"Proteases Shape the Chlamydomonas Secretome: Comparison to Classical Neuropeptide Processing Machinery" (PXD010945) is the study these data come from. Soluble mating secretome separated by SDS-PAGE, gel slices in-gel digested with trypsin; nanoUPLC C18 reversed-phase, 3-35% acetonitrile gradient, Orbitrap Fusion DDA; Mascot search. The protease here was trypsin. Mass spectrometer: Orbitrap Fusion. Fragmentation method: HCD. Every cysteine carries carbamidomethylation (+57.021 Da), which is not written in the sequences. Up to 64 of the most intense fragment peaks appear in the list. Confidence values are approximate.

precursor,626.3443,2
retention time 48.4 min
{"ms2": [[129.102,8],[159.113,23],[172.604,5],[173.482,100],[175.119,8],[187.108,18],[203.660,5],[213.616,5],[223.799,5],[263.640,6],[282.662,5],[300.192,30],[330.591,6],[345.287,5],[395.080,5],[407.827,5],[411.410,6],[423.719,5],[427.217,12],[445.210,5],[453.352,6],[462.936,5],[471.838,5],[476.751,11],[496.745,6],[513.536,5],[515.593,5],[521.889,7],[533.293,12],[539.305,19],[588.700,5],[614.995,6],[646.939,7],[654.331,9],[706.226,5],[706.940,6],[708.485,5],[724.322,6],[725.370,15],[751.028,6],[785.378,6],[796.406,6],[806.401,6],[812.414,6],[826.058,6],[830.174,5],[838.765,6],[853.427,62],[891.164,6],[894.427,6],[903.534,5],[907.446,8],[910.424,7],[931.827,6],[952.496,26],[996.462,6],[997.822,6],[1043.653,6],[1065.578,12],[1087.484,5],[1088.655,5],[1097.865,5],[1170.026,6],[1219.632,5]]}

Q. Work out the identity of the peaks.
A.
175.119: y1 +R
539.305: y4 +HNL
654.331: y5 +D
725.370: y6 +A
796.406: y7 +A
853.427: y8 +G
427.217: y8(2+)
952.496: y9 +V
476.751: y9(2+)
1065.578: y10 +L
533.293: y10(2+)
187.108: b2 +SV
300.192: b3 +L
159.113: a2

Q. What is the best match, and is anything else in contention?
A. {"SVLVGAADHNLR": "99%"}

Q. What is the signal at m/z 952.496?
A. m/z: 952.496 | Ion: y9 | Description: the last 9 residues (VGAADHNLR), charge 1+